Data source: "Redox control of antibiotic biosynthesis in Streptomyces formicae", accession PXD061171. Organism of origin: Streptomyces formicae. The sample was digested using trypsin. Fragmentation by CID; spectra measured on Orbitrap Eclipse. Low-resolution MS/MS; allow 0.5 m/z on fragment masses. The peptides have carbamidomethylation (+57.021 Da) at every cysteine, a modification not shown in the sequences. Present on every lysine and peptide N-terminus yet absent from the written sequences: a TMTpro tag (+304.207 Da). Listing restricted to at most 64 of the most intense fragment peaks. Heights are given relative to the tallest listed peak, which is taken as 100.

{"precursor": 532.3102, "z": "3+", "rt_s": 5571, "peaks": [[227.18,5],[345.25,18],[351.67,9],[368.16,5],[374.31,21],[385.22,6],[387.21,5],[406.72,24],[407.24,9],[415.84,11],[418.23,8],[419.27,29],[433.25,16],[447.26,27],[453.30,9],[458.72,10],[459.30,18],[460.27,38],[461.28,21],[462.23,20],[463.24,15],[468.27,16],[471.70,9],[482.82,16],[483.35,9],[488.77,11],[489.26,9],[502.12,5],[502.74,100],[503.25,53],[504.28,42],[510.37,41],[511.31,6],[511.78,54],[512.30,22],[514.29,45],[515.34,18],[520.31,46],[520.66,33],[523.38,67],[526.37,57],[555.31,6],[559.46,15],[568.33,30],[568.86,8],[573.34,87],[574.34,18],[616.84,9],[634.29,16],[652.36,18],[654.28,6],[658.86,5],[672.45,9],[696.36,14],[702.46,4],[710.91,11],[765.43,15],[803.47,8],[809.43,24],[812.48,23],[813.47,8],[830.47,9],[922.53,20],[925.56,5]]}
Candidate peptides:
* YPSLGTVLDGLR, very strong, 99%
Theoretical neutral mass: 1593.9051 Da
Mass error: +2.3 ppm
Backbone bonds with an ion: 9 of 11
Protein: Cell division protein FtsI [Peptidoglycan synthetase] (KY5_3357, A0A291QA78)
Protein's organism: Streptomyces formicae
Marked peaks:
y3	345.25
y4	460.27
y5	573.34
y6	672.45
y7^2	387.21
y8	830.47
y8^2	415.84
b1	468.27
b3	652.36
b4	765.43
b7^2	511.78
b8^2	568.33
b11^2	710.91
y9-H2O	925.56
b3-H2O	634.29
b6-H2O^2	453.30
b7-H2O^2	502.74
b8-H2O^2	559.46
precursor-H2O^3	526.37
y5+i	574.34